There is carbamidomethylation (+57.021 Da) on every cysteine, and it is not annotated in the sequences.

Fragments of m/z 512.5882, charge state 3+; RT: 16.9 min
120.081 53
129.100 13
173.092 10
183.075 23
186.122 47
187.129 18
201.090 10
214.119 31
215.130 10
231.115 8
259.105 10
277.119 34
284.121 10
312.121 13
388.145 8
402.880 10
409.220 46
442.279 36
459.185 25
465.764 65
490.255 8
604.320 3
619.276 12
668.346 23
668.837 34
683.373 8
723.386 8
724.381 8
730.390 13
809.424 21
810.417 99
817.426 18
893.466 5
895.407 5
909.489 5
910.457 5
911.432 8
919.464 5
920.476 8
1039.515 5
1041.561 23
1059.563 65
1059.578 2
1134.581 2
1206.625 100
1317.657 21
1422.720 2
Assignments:
- 120.081: F immonium
- 173.092: a2
- 183.075: b2-H2O
- 201.090: b2
- 277.119: internal EF
- 312.121: b3-H2O
- 402.880: y10+++
- 409.220: y7++
- 442.279: y4
- 459.185: b4-H2O
- 465.764: y8++
- 668.346: y11++
- 730.390: y6
- 817.426: y7
- 1041.561: y9-H2O
- 1059.563: y9
- 1206.625: y10
- 1317.657: y11-H2O
Best hit: EAEFELSCKPGLR
Probability correct: 0.99
Close rivals: n/a
Elemental formula: C66H106N18O22S
Calculated mass: 1534.7450 Da
Error: -1.4 ppm
Intensity explained: 59%
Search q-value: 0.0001
Neutral mass: 1534.743 Da
Residues the ladder does not order: E1-A2, C8-K9, P10-R13

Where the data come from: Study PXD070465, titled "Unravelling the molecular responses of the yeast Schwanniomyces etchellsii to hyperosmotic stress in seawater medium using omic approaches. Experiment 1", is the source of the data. The peptides come from proteins digested with trypsin. Instrument = TripleTOF 6600+.